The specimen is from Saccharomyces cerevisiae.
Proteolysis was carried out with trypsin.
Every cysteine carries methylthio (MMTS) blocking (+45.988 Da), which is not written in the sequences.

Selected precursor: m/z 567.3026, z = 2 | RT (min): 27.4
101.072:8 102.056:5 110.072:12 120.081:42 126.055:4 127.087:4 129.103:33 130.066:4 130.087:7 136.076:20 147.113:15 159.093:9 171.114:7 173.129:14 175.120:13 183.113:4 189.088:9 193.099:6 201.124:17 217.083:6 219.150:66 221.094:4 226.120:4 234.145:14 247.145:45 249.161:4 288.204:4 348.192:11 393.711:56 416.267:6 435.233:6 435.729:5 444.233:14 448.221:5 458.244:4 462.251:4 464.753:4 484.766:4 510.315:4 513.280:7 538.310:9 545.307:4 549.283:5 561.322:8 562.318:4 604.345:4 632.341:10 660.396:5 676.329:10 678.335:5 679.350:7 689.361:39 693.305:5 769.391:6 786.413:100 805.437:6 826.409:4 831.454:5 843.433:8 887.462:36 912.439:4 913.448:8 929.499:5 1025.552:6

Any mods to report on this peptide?
None.

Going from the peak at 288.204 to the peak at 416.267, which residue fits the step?
Measured gap 128.063 versus residue mass 128.059: a match to glutamine (Q).

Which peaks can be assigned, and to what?
101.072 = immonium Q | 102.056 = immonium E | 120.081 = immonium F | 173.129 = int. VT-CO | 175.120 = y1 | 183.113 = int. VT-H2O | 189.088 = int. SE-CO | 201.124 = int. VT | 217.083 = int. SE | 219.150 = a2 | 247.145 = b2 | 288.204 = y2 | 348.192 = b3 | 393.711 = y7++ | 416.267 = y3 | 435.233 = y8-H2O++ | 444.233 = y8++ | 484.766 = y9-H2O++ | 545.307 = y4 | 632.341 = y5 | 689.361 = y6 | 769.391 = y7-NH3 | 786.413 = y7 | 887.462 = y8

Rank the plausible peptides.
FVTPGSEQIR [99%]

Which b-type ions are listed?
b2 and b3.

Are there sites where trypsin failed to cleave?
There are none.